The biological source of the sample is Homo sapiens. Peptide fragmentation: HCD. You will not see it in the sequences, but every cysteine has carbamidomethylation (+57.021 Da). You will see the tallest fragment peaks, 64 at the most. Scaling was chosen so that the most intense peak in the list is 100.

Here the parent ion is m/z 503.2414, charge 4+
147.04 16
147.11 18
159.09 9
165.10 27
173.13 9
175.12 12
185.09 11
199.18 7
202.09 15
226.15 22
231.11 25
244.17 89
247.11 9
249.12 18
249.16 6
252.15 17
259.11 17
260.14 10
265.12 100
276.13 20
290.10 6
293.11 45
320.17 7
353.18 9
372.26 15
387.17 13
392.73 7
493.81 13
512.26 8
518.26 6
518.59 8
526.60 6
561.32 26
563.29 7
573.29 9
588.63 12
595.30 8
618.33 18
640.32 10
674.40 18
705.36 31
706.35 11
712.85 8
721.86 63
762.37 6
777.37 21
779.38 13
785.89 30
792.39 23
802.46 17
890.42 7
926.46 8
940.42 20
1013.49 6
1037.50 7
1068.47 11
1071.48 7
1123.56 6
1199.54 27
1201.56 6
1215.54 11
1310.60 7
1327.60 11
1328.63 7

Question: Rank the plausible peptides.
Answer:
- YEFQYRPSFSSDMKPK [near certain, 99%]

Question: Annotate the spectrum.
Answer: 147.11 [y1] | 185.09 [int. PS] | 226.15 [y2-H2O] | 244.17 [y2] | 252.15 [y4^2] | 260.14 [int. MK] | 265.12 [a2] | 276.13 [int. FQ] | 290.10 [int. SSD] | 293.11 [b2] | 320.17 [int. YR] | 353.18 [y6^2] | 372.26 [y3] | 573.29 [y14^3] | 595.30 [int. FQYR] | 618.33 [y5] | 640.32 [y11^2] | 705.36 [y6] | 712.85 [y12-H2O^2] | 721.86 [y12^2] | 777.37 [y13-NH3^2] | 785.89 [y13^2] | 792.39 [y7] | 1071.48 [b8]